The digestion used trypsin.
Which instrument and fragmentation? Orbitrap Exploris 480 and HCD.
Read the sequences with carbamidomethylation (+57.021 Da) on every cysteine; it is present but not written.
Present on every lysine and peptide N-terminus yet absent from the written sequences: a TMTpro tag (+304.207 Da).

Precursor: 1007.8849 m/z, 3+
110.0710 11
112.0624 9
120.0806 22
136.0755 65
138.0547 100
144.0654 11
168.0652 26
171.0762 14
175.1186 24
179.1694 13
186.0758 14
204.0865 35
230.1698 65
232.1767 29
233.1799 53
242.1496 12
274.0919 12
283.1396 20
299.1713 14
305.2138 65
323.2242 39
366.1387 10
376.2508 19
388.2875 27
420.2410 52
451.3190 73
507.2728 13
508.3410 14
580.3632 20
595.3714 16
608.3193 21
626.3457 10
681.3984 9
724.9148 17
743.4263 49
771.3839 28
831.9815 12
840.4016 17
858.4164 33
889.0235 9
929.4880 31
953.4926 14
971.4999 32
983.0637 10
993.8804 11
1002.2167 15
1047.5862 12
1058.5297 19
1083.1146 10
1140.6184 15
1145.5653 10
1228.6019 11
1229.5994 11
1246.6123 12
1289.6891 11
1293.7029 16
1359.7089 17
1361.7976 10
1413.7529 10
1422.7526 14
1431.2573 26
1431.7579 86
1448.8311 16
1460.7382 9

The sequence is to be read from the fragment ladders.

The precursor at m/z 1007.8849 with charge 3+ has a neutral mass of 3020.633 Da.

For the y series, read from the C-terminus and start from water plus a proton (19.018):
y1 451.3190: +432.3012 = K(+304.21)
y2 580.3632: +129.0442 = E
y3 743.4263: +163.0631 = Y
y? 929.4880: +186.0617 = possibly W, or A + D, or E + G
y? 1361.7976: +432.3096 = K(+304.21)
y? 1448.8311: +87.0335 = S
MH+ - last y ion: 1572.81 = a gap (residues unknown)

b series, read from the N-terminus, starting from a proton (1.007):
b1 420.2410: +419.2337 = D with the terminal +304.21
b2 507.2728: +87.0318 = S
b3 608.3193: +101.0465 = T
b4 771.3839: +163.0646 = Y
b5 858.4164: +87.0325 = S
b6 971.4999: +113.0835 = L/I
b7 1058.5297: +87.0298 = S
b8 1145.5653: +87.0356 = S
b9 1246.6123: +101.0470 = T
b11 1460.7382: +214.1259 = possibly L/I + T

From b 1460.7382, y 1448.8311 and the neutral mass: 113.08 = L/I

So far the sequence reads DSTYSLSST[214.1259]LSK[186.0617]YEK, with masses in place of the unread parts. Mass does not tell L from I, so L stands for either.

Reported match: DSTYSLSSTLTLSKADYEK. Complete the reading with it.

214.1259: LT, 214.132 by calculation
186.0617: AD, 186.064 by calculation
Its calculated mass is 3020.638 Da, and the precursor gives 3020.633.

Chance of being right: 0.99
Explained peaks: 136.08 (imm. Y), 305.21 (whole tag), 420.24 (b1), 451.32 (y1), 507.27 (b2), 580.36 (y2), 608.32 (b3), 681.40 (y6^2+), 724.91 (y7^2+), 743.43 (y3), 771.38 (b4), 831.98 (y9^2+), 840.40 (b5-H2O), 858.42 (b5), 929.49 (y5), 953.49 (b6-H2O), 971.50 (b6), 1002.22 (precursor-NH3^3+), 1058.53 (b7), 1145.57 (b8), 1228.60 (b9-H2O), 1229.60 (b9-H2O isotope), 1246.61 (b9), 1361.80 (y6), 1448.83 (y7), 1460.74 (b11)